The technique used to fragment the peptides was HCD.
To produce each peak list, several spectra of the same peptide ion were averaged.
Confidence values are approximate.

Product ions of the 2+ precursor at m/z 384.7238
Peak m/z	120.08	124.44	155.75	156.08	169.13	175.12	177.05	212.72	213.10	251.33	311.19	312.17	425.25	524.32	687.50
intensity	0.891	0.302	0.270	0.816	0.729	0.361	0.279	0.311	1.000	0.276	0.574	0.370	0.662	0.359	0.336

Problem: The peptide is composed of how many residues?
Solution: 7 residues.

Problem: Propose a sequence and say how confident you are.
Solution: FPVIVGH (prob. 99%)

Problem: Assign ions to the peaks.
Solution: Imm-F = 120.08; y1 = 156.08; y2 = 213.10; y6++ = 311.19; y3 = 312.17; y4 = 425.25; y5 = 524.32

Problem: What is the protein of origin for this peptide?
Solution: All-trans-retinol dehydrogenase [NAD(+)] ADH7 (ADH7, P40394), residues 74 to 80 (other genes whose proteins hold it: 1).